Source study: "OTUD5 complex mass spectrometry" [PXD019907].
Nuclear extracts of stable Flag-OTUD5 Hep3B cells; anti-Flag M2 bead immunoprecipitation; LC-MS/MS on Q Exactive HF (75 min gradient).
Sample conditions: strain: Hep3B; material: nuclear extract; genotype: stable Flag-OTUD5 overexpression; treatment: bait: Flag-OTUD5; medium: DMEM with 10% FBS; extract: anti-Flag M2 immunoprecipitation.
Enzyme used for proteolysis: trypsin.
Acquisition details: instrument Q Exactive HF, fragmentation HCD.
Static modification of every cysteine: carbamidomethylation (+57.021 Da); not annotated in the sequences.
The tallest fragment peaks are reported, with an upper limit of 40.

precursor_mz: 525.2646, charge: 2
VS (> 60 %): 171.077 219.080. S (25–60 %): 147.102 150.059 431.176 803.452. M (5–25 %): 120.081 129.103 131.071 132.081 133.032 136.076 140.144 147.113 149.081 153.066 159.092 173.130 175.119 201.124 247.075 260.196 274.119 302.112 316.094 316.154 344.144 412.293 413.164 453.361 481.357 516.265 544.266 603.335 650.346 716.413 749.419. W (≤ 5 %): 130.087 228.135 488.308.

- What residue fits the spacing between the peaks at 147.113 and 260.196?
  The gap equals 113.083 and corresponds to leucine or isoleucine (L/I), which has a residue mass of 113.084.

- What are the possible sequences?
    DMSLDDIIK (near certain, 99%)

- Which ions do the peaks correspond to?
  a2 219.080
y7 803.452
int. SLDD 431.176
y2 260.196
y5 603.335
y1 147.113
y1-H2O 129.103
b2 247.075
int. LDD 344.144
y6 716.413
b3-H2O 316.094
y4 488.308
y1-NH3 130.087

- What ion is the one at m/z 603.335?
  That's y5 at m/z 603.335, in other words the last 5 residues (DDIIK), charge 1+.